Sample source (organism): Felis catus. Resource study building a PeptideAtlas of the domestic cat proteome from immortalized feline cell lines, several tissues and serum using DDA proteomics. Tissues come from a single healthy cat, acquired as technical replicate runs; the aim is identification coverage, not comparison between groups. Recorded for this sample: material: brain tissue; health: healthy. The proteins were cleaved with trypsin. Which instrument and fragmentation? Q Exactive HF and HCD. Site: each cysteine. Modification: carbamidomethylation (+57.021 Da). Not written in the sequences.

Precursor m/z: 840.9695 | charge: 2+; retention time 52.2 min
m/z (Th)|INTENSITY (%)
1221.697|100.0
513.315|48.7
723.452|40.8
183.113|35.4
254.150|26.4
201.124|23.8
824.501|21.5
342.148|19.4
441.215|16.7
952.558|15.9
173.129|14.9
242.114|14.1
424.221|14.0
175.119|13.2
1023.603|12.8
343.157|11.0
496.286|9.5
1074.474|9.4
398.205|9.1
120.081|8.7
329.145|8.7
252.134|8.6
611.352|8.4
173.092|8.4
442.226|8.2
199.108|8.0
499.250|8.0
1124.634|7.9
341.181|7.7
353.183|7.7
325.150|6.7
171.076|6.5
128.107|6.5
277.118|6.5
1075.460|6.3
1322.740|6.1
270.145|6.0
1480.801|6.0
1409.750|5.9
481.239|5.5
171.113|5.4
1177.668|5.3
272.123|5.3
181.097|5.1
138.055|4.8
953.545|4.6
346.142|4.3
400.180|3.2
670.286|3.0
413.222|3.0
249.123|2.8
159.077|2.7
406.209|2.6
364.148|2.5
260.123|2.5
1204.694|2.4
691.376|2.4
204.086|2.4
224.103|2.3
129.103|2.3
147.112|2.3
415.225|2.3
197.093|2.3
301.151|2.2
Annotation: y(1) +R at 175.119, y(4) +PLQ at 513.315, y(6) +PI at 723.452, y(7) +T at 824.501, y(8) +Q at 952.558, y(9) +A at 1023.603, y(10) +T at 1124.634, y(11) +P at 1221.697, y(11)++ at 611.352, y(12) +T at 1322.740, y(14) +AS at 1480.801, b(2) +VT at 201.124, y(4)-NH3 at 496.286, b(2)-H2O at 183.113, b(3)-H2O at 254.150, b(4)-H2O at 341.181, b(5)-H2O at 442.226, a(2) at 173.129, int(AS) at 159.077, int(TP-CO) at 171.113, int(TA) at 173.092, int(TP-H2O) at 181.097, int(TP) at 199.108, int(TAS-H2O) at 242.114, int(PTA-H2O) at 252.134, int(TAS) at 260.123, int(PTA) at 270.145, int(TAQ) at 301.151, int(PTAQ) at 398.205, int(PTAQT) at 499.250
Putative peptide: VTASTPTAQTPIPLQR
P(correct): 99%
PTMs: none
Monoisotopic mass: 1679.9206 Da
Intensity explained: 71%
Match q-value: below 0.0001
Source protein: Mannose-6-phosphate isomerase (MPI, A0ABI8A0S1)
Position in protein: 375-390
Organism: Felis catus
Residues whose order the peaks leave open: V1-T2, A3-S4, P11-I12, P13-Q15